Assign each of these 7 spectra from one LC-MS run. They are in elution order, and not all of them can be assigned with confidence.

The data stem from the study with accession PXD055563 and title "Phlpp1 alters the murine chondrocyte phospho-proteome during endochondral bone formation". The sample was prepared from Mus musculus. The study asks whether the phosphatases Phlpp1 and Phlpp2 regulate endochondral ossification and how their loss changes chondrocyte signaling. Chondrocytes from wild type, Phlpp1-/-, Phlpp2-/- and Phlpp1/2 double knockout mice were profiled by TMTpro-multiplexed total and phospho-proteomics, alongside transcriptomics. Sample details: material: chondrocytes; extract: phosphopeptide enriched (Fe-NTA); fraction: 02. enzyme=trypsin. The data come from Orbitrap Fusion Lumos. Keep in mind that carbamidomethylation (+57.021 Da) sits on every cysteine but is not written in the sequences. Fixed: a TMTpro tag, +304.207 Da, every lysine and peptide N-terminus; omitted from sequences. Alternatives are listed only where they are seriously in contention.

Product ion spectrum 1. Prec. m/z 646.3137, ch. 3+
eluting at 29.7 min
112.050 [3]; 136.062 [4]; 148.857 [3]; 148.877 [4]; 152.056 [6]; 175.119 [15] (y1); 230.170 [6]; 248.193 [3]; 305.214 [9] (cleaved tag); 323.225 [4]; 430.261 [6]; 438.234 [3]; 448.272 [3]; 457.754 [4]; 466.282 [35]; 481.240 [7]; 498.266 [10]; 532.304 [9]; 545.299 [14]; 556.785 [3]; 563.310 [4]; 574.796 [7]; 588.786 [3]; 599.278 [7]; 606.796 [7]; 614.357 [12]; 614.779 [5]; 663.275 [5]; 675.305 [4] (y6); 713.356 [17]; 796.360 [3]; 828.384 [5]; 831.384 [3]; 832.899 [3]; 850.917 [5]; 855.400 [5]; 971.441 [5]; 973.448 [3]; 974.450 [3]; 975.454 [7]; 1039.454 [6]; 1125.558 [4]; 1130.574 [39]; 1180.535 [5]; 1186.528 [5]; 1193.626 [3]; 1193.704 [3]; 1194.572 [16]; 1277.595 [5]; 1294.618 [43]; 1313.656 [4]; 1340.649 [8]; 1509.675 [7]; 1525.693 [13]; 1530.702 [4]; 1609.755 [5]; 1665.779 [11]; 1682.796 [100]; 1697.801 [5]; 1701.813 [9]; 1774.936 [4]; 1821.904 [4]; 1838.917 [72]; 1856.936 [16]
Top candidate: GDKGES(ph)GEQGER
How sure: 60%
Other candidates: nothing close

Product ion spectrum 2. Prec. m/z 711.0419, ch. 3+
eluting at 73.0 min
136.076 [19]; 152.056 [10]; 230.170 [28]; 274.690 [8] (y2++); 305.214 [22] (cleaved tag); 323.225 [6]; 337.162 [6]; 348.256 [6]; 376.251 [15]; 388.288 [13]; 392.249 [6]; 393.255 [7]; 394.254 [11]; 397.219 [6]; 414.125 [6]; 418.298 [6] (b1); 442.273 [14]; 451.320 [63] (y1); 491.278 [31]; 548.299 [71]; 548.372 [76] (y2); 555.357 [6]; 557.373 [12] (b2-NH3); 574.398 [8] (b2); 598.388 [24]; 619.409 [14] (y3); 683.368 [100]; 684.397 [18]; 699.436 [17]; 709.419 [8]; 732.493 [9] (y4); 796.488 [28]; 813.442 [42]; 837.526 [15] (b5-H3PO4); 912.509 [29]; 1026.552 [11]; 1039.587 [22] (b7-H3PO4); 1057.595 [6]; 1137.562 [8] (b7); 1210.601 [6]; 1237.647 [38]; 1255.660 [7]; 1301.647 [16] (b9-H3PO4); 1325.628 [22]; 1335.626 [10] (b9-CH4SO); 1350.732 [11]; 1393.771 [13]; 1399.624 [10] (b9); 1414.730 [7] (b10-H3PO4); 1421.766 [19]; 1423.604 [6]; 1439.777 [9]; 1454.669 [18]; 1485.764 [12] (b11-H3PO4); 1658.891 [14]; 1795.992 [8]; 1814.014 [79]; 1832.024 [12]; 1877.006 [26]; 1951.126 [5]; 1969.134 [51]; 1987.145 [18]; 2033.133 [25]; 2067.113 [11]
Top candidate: LRPPS(ph)SDM(ox)DLAPK
How sure: 70%
Other candidates: LRPPSS(ph)DM(ox)DLAPK (prob. 30%)
Same sequence; the site is what is uncertain.

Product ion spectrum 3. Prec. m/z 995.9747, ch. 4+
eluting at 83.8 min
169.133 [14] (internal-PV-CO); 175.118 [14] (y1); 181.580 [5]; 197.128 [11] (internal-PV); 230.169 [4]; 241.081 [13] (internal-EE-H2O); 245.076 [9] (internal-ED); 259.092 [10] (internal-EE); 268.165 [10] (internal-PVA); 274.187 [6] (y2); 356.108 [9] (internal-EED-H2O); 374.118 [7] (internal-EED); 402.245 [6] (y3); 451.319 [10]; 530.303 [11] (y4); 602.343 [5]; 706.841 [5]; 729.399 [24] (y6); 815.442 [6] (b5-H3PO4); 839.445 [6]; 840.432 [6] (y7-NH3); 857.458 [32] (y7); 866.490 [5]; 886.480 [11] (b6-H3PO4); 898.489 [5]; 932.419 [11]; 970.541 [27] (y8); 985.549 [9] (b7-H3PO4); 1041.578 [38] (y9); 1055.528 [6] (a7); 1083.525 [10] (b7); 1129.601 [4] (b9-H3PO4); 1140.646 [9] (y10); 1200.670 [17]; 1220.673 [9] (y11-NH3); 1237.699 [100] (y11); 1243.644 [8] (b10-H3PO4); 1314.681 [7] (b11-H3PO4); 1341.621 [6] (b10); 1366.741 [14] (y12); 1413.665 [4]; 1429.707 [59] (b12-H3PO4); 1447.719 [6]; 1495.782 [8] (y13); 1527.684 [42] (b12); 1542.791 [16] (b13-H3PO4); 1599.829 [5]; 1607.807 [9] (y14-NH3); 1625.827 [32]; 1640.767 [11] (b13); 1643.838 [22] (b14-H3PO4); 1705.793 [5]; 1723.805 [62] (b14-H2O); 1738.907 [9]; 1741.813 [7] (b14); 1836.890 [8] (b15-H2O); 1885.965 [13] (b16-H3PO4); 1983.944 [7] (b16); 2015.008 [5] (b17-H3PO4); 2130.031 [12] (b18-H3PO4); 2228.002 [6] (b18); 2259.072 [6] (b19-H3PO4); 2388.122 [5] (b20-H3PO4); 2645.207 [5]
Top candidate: RGNNS(ph)AVGSNADLTIEEDEEEEPVALQQAQQVR
How sure: 95%
Other candidates: nothing close
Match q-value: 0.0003; Order not fixed by the main ion series: R1-V7, G8-N10, A11-D12, I15-E16, E17-D18, Q28-A29

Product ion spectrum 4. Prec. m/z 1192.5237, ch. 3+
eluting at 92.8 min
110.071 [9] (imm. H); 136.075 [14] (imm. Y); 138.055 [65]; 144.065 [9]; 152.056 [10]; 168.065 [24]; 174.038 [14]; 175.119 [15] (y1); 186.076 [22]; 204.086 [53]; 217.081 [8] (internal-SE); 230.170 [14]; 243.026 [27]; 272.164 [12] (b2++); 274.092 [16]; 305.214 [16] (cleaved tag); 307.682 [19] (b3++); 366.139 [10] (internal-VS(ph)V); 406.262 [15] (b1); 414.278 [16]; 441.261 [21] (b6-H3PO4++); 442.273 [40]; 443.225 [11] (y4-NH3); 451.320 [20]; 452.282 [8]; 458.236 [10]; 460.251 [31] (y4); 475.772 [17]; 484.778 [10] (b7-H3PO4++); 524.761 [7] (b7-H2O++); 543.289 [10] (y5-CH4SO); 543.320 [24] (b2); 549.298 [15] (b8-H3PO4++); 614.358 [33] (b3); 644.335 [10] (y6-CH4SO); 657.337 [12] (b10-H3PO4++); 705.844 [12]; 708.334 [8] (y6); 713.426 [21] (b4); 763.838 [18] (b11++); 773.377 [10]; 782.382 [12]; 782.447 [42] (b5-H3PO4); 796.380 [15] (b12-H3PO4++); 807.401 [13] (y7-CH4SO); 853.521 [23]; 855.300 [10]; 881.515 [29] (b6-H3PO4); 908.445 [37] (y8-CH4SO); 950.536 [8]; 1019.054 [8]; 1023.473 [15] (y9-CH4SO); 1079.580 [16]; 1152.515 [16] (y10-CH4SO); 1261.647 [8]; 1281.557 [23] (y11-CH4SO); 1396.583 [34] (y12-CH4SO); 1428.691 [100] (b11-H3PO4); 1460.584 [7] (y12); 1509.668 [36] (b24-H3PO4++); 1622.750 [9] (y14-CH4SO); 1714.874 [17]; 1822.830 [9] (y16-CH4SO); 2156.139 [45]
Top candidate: THAVS(ph)VSETDDYAEIIDEEDTYTM(ox)PSTR
How sure: 95%
Other candidates: THAVSVS(ph)ETDDYAEIIDEEDTYTM(ox)PSTR (prob. 5%)
Same sequence; the site is what is uncertain.
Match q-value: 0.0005; Order not fixed by the main ion series: S5-D11, Y12-I16, D17-Y22, T23-M24, P25-T27

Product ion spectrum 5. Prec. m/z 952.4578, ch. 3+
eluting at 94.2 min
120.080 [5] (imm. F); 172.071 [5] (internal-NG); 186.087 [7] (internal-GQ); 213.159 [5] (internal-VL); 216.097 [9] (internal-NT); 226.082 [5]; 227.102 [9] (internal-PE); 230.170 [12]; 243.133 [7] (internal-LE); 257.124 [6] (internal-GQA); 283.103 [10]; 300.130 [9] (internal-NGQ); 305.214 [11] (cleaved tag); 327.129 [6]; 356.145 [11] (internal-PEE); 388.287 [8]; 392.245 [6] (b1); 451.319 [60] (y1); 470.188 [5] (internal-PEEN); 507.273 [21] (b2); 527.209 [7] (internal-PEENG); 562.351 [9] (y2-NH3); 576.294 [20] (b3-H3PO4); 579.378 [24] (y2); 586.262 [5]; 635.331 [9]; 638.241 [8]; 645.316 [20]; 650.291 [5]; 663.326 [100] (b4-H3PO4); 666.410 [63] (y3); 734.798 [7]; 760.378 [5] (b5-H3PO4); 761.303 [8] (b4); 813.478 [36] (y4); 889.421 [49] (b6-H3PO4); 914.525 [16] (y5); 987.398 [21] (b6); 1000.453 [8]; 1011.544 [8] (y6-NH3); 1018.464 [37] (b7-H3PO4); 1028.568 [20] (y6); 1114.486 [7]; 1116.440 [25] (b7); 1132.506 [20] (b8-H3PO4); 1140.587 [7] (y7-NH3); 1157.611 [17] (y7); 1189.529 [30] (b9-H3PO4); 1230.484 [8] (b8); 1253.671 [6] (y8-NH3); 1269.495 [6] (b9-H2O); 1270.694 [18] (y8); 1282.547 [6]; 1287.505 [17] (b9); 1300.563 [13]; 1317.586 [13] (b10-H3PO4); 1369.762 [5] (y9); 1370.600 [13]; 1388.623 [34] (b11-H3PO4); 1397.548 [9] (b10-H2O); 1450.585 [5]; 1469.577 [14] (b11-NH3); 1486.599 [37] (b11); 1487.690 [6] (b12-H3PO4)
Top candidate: SDS(ph)SPEENGQAVLENTFSQK
How sure: 60%
Other candidates: SDSS(ph)PEENGQAVLENTFSQK (prob. 35%)
Same sequence; the site is what is uncertain.

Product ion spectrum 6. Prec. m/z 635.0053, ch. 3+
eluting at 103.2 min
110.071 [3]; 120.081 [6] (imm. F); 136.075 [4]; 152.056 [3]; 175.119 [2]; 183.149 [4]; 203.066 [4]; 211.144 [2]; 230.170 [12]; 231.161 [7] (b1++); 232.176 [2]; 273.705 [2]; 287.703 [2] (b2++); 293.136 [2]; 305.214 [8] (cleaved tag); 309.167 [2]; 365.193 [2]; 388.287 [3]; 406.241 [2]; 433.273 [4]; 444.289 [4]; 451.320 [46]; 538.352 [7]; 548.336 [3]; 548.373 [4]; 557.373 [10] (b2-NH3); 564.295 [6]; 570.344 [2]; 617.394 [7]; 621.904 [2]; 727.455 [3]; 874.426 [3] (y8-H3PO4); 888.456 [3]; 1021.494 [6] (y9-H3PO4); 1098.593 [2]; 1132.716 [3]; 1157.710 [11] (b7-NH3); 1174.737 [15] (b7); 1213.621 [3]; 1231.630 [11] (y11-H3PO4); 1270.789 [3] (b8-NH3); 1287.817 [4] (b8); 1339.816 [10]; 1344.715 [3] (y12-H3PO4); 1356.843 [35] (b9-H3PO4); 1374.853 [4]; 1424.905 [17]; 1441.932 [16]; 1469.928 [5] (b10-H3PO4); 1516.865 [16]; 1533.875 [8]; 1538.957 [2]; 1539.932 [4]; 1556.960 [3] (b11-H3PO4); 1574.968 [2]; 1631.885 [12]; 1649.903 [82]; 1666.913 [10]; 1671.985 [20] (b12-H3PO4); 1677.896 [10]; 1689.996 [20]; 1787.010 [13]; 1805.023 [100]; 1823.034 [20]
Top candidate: RLPIFSRLS(ph)ISDD
How sure: 55%
Other candidates: RLPIFSRLSIS(ph)DD (prob. 40%)
Same sequence; the site is what is uncertain.

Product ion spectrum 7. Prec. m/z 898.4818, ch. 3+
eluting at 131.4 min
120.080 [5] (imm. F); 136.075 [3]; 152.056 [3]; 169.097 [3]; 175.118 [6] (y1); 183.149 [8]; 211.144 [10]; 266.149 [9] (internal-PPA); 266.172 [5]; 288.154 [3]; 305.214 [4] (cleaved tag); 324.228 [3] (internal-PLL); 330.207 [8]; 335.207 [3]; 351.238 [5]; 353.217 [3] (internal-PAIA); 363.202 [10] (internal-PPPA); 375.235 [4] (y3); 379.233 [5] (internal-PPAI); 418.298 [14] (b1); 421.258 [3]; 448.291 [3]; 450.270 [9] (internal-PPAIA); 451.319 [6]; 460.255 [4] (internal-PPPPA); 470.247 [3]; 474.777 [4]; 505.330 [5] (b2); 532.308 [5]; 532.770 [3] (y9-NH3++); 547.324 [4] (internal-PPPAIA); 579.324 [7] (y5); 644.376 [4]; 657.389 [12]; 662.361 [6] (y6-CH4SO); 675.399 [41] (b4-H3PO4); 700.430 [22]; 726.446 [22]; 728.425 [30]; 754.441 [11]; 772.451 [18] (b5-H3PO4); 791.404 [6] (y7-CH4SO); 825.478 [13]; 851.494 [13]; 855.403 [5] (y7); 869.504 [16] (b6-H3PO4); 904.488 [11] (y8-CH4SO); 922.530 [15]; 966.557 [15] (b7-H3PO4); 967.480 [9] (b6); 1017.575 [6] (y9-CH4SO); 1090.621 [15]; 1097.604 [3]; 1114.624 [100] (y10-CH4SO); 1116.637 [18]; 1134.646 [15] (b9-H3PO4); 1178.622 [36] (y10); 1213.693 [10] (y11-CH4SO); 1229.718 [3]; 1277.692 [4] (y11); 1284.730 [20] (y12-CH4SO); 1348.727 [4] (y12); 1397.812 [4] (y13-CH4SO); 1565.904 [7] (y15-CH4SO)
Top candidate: LSTS(ph)PPPPAIAVPLLEM(ox)GFSLR
How sure: 90%
Other candidates: LST(ph)SPPPPAIAVPLLEM(ox)GFSLR (prob. 10%)
Same sequence; the site is what is uncertain.
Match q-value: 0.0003; Order not fixed by the main ion series: T3-P6, P7-I10, P13-L15, E16-M17, G18-F19, S20-L21